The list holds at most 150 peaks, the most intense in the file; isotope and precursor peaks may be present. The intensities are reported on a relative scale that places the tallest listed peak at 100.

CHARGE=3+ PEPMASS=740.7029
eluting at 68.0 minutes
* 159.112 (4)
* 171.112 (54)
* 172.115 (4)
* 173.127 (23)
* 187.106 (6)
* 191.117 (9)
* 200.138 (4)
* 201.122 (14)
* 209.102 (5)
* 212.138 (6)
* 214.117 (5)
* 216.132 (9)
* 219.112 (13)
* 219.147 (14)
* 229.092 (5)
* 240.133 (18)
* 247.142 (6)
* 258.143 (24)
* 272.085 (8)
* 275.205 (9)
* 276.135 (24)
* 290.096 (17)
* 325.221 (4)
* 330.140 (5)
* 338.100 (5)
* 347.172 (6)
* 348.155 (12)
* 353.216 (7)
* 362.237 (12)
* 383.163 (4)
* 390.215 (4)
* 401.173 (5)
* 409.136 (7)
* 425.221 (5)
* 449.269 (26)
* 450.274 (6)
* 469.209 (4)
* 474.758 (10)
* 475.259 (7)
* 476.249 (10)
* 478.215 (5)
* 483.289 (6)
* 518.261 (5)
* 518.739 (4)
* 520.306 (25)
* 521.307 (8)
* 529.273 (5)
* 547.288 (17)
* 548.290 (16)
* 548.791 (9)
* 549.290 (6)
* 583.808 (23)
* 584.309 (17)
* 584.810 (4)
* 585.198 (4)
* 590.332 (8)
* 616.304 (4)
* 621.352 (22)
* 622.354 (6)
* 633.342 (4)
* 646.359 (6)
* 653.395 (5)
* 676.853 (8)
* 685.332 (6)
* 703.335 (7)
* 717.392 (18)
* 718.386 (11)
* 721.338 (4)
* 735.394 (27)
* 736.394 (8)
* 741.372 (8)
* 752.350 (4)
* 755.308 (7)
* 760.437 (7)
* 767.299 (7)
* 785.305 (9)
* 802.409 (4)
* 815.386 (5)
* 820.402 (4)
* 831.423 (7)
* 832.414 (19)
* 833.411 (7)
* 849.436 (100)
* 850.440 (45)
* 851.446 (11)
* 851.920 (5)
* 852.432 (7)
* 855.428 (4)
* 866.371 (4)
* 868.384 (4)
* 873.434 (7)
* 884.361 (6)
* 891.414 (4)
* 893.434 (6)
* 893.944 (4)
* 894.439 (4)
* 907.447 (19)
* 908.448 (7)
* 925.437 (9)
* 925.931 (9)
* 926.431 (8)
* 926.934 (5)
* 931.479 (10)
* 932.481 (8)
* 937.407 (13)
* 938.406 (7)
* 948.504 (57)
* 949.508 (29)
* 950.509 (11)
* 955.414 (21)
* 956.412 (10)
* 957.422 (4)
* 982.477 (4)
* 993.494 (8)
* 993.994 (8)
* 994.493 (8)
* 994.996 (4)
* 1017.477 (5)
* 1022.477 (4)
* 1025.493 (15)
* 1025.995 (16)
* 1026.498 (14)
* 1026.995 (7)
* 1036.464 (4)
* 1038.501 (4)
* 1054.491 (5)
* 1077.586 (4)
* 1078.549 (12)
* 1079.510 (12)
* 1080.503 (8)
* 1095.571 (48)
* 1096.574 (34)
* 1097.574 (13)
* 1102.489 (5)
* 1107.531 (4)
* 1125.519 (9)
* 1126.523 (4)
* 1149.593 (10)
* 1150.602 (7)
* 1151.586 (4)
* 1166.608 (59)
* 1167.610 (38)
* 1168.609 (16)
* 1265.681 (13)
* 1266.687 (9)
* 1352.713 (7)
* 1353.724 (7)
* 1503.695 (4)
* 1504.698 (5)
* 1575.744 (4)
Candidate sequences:
1. AVSIM(+15.99)KAC(+47.98)SVAFVNNTASSKK: 0.90
Modifications: oxidation on M5 and trioxidation on C8; Elemental formula: C92H158N26O33S2; Matched intensity: 80%; Cleavages seen: 18 of 20; Precursor neutral mass: 2219.087 Da
Interpreted peaks: internal-VS-CO at 159.112, b2 at 171.112, b2 isotope at 172.115, internal-SI-CO at 173.127, internal-VS at 187.106, internal-AF-CO at 191.117, internal-KA at 200.138, internal-SI at 201.122, internal-VN at 214.117, y4-H2O++ at 216.132, internal-AF at 219.112, internal-FV-CO at 219.147, internal-NN at 229.092, b3-H2O at 240.133, internal-FV at 247.142, b3 at 258.143, y2 at 275.205, internal-M(+15.99)K at 276.135, internal-NNT at 330.140, internal-C(+47.98)SV at 338.100, internal-M(+15.99)KA at 347.172, internal-SIM(+15.99) at 348.155, b4-H2O at 353.216, y3 at 362.237, internal-NNTA at 401.173, internal-AC(+47.98)SV at 409.136, y8++ at 425.221, y4 at 449.269, y4 isotope at 450.274, b9-H2O++ at 469.209, y9++ at 474.758, y9++ isotope at 475.259, internal-SIM(+15.99)K at 476.249, b9++ at 478.215, b5 at 518.261, b10-H2O++ at 518.739, y5 at 520.306, y5 isotope at 521.307, y11++ at 583.808, y11++ isotope at 584.309, y11++ 2nd isotope at 584.810, y6 at 621.352, y6 isotope at 622.354, y12++ at 633.342, b6 at 646.359, b7-CH4SO at 653.395, y13++ at 676.853, b7 at 717.392, y7 at 735.394, y7 isotope at 736.394, y14++ at 752.350, y8-H2O at 831.423, y8-NH3 at 832.414, y8-NH3 isotope at 833.411, y8 at 849.436, y8 isotope at 850.440, y8 2nd isotope at 851.446, y16++ at 851.920, b8 at 868.384, b9-CH4SO at 891.414, y17-CH4SO++ at 893.434, y17++ at 925.437, y17++ isotope at 925.931, y17++ 2nd isotope at 926.431, y17++ 3rd isotope at 926.934, y9-NH3 at 931.479, y9-NH3 isotope at 932.481, b9-H2O at 937.407, b9-H2O isotope at 938.406, y9 at 948.504, y9 isotope at 949.508, y9 2nd isotope at 950.509, b9 at 955.414, b9 isotope at 956.412, b9 2nd isotope at 957.422, y19-CH4SO++ at 993.494, y19-CH4SO++ isotope at 993.994, y19-CH4SO++ 2nd isotope at 994.493, y19-CH4SO++ 3rd isotope at 994.996, y19++ at 1025.493, y19++ isotope at 1025.995, y19++ 2nd isotope at 1026.498, y19++ 3rd isotope at 1026.995, b10-H2O at 1036.464, b10 at 1054.491, y10-NH3 at 1078.549, y10 at 1095.571, y10 isotope at 1096.574, y10 2nd isotope at 1097.574, b11 at 1125.519, b11 isotope at 1126.523, y11 at 1166.608, y11 isotope at 1167.610, y11 2nd isotope at 1168.609, y12 at 1265.681, y12 isotope at 1266.687, y13 at 1352.713, y13 isotope at 1353.724, y14 at 1503.695, y14 isotope at 1504.698

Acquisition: The protease used was trypsin. Recorded on Q Exactive.